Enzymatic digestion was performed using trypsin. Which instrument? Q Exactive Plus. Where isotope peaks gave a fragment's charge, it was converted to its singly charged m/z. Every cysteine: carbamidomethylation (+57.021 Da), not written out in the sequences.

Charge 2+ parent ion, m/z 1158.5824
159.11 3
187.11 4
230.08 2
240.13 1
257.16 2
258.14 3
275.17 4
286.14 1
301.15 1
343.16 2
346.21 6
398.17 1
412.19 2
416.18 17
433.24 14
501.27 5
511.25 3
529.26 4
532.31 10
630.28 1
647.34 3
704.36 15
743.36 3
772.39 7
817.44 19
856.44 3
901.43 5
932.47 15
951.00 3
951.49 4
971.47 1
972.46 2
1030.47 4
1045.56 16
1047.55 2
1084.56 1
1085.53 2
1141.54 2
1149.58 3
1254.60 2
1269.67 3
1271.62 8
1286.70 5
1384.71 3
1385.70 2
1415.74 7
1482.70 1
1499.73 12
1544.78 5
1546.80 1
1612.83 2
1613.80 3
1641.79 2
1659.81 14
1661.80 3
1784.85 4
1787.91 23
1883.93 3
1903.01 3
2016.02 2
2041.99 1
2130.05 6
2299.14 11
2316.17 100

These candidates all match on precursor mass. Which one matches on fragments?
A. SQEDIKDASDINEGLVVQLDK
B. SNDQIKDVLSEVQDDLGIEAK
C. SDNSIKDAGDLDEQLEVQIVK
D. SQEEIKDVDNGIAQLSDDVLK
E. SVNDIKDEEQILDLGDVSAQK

E fits best. Matched b and y ions: 2 for A, 1 for B, 1 for C, 1 for D and 30 for E.

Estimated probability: 99%
Ion assignments: 159.11 -> a2, 187.11 -> b2, 230.08 -> internal ND, 257.16 -> y2-H2O, 258.14 -> y2-NH3, 275.17 -> y2, 301.15 -> b3, 343.16 -> internal NDI, 346.21 -> y3, 398.17 -> b4-H2O, 416.18 -> b4, 433.24 -> y4, 501.27 -> a5, 511.25 -> b5-H2O, 529.26 -> b5, 532.31 -> y5, 647.34 -> y6, 704.36 -> y7, 772.39 -> b7, 817.44 -> y8, 901.43 -> b8, 932.47 -> y9, 951.00 -> y17(2+), 951.49 -> y17(2+)+i, 1030.47 -> b9, 1045.56 -> y10, 1085.53 -> b20(2+), 1149.58 -> p-H2O(2+), 1269.67 -> y12-NH3, 1271.62 -> b11, 1286.70 -> y12, 1415.74 -> y13, 1482.70 -> b13-NH3, 1499.73 -> b13, 1544.78 -> y14, 1641.79 -> y15-H2O, 1659.81 -> y15, 1784.85 -> b16, 1787.91 -> y16, 1883.93 -> b17, 2016.02 -> y18, 2041.99 -> b19, 2130.05 -> y19, 2316.17 -> p